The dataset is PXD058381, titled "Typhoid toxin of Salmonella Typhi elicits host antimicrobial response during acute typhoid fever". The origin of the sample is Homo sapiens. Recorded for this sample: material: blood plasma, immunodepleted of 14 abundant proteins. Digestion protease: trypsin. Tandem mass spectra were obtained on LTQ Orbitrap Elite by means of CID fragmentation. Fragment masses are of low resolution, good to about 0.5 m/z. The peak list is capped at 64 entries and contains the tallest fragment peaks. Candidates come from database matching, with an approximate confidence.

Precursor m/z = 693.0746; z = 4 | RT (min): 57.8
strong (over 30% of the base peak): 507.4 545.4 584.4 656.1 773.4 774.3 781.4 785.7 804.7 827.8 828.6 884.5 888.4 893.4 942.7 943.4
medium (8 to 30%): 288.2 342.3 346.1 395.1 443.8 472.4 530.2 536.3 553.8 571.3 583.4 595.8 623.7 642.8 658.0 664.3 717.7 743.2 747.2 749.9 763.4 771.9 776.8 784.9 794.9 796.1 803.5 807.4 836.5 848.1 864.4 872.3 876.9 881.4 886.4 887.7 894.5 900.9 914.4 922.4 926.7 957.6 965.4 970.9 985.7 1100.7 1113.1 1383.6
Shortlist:
* DGREWEIVNQDNHYSPHFQEIR (prob. 90%)
PTMs: none
Calculated monoisotopic mass: 2768.2691 Da
Precursor error: +0.1 ppm
Intensity explained: 32%
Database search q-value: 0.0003
Protein match: Dopamine beta-hydroxylase (DBH, P09172)
Location: 427-448
Taxon: Homo sapiens
Neutral mass: 2768.269 Da
Order not shown by the fragments: D1-E6, N9-Q10, D11-Y14, H17-F18, Q19-E20, I21-R22
Peaks accounted for:
- 893.4: y14^2
- 942.7: y15^2
- 507.4: y8^2
- 773.4: b6
- 545.4: y4
- 595.8: y14^3
- 771.9: y12^2
- 886.4: b7
- 985.7: b8
- 957.6: a8
- 288.2: y2
- 443.8: b7^2
- 1113.1: b18^2
- 970.9: b16^2
- 922.4: b15^2
- 926.7: y7